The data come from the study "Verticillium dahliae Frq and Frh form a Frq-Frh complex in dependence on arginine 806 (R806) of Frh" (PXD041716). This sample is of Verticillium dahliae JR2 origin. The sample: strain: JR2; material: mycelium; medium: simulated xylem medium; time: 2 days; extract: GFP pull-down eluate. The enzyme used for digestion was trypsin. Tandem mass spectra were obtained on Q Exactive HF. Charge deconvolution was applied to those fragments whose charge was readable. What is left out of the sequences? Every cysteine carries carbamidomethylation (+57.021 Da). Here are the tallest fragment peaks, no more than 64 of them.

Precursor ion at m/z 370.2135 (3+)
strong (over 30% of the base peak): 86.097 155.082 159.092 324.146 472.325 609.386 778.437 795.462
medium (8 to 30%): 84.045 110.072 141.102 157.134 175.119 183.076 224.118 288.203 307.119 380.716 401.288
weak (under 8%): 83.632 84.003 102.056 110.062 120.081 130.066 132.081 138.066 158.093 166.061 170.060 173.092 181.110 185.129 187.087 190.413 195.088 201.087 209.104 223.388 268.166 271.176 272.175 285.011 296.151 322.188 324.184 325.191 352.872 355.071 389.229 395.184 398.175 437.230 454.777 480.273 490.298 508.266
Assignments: 175.119 y1 +R | 288.203 y2 +I | 401.288 y3 +I | 472.325 y4 +A | 609.386 y5 +H | 795.462 y6 +W | 454.777 y7 2+ +I | 490.298 y8 2+ +A | 201.087 b2 +EA | 158.093 y1-NH3 | 271.176 y2-NH3 | 778.437 y6-NH3 | 183.076 b2-H2O | 102.056 a1 | 173.092 a2 | 157.134 int. AI-CO | 181.110 int. HA-CO | 185.129 int. AI | 209.104 int. HA | 296.151 int. WH-CO | 322.188 int. HAI | 324.146 int. WH | 395.184 int. WHA | 437.230 int. IWH | 508.266 int. AIWH | 84.045 imm(E-H2O) | 86.097 imm(L/I) | 110.072 imm(H) | 159.092 imm(W)
Potential peptides: {"EAIWHAIIR": "99%"}
Molecular formula: C52H81N15O12
Precursor error: -0.2 ppm
Bonds covered: 8 of 8
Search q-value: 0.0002
Protein: Sulfate adenylyltransferase (MET3, A0A2J8BT29)
Protein positions: 274-282
Protein's organism: Verticillium dahliae
Measured neutral mass: 1107.619 Da
Residues whose order the peaks leave open: none